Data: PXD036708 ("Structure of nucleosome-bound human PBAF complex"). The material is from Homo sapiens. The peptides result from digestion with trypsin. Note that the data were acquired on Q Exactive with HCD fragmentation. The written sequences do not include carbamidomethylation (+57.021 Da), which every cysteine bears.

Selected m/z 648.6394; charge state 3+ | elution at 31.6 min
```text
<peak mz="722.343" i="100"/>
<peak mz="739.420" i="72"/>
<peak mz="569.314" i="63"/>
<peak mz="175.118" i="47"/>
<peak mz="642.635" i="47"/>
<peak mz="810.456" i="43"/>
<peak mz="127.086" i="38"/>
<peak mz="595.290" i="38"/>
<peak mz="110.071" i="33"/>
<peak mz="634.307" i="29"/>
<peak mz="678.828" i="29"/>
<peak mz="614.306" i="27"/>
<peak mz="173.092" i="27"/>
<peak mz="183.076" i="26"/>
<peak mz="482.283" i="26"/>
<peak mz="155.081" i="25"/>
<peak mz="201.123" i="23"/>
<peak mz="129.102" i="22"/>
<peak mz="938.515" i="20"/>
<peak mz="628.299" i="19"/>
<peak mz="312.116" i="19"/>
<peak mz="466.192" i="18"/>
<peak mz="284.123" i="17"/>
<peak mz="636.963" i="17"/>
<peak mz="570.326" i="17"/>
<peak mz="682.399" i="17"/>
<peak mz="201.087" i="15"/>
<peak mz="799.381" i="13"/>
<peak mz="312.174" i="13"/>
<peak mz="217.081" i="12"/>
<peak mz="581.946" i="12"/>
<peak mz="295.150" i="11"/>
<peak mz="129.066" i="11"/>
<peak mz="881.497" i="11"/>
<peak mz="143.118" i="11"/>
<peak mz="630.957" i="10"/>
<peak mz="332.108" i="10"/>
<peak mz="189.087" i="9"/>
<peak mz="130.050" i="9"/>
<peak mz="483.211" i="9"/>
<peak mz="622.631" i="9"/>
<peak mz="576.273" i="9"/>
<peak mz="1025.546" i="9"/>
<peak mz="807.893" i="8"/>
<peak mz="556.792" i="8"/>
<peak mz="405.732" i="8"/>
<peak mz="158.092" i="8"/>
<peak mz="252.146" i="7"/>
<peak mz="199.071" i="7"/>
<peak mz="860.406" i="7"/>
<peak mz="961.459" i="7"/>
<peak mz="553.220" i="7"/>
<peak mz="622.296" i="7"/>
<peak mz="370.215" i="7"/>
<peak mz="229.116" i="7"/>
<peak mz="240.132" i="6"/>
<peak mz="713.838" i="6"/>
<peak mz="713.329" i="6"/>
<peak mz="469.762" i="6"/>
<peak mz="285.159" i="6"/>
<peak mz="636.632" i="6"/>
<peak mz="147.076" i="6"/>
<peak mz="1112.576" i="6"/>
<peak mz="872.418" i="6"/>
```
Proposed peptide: EAEK(carb)SEDSSGAAGLSGLHR (prob. 90%)
Modifications: carbamylation on K4; Calculated monoisotopic mass: 1942.8981 Da; Mass error: -0.9 ppm; Matched intensity: 69%; Protein: Protein polybromo-1 (PBRM1, Q86U86); Stretches of unproven order: E1-A2, G16-L17
Peak labels: {"722.34": "y15^2", "739.42": "y7", "569.31": "y5", "175.12": "y1", "642.64": "parent-18^3", "810.46": "y8", "110.07": "Imm-H", "678.83": "y14^2", "614.31": "y13^2", "173.09": "a2", "183.08": "b2-18", "482.28": "y4", "201.12": "internal-LS", "938.52": "y10", "312.12": "b3-18", "682.40": "y6", "201.09": "b2", "799.38": "y16-17^2", "312.17": "y2", "217.08": "internal-SE", "581.95": "y17^3", "295.15": "y2-17", "129.07": "internal-GA", "881.50": "y9", "332.11": "internal-SED", "189.09": "internal-SE-28", "1025.55": "y11", "807.89": "y16^2", "556.79": "y12^2", "405.73": "y8^2", "158.09": "y1-17", "199.07": "internal-SE-18", "370.22": "y7^2", "469.76": "y10^2", "285.16": "y5^2", "1112.58": "y12", "872.42": "y17^2"}